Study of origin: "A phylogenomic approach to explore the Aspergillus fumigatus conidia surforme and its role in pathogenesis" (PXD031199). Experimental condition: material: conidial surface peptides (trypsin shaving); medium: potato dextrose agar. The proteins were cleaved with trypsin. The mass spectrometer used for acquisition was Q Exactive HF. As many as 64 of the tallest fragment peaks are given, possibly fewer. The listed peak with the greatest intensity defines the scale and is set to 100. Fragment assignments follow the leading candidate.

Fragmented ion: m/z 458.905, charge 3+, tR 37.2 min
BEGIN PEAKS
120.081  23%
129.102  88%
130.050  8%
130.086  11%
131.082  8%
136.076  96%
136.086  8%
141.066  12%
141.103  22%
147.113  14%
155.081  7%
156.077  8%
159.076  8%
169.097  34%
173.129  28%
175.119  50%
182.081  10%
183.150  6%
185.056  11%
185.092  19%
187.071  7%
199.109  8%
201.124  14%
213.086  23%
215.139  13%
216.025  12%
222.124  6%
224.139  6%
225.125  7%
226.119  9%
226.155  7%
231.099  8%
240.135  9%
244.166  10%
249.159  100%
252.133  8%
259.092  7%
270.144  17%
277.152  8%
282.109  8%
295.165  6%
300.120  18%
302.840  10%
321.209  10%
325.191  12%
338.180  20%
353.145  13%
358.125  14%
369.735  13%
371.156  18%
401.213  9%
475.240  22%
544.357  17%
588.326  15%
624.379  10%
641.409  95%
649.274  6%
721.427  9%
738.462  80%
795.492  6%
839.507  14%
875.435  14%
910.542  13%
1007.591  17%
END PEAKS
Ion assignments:
- y1, 175.119
- y2, 338.180
- y3, 475.240
- y4, 588.326
- y7, 875.435
- b2-18, 240.135
- b3-18(2+), 185.092
- b5-18(2+), 270.144
- imm. Y, 136.076
Matches:
#1 KEELGTELHYR (high)
Modifications: none
Formula: C60H95N17O20
Cleavages seen: 5 of 10
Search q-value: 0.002
Termini: one end was not made by the enzyme
Order not fixed by the main ion series: K1-L4, G5-E7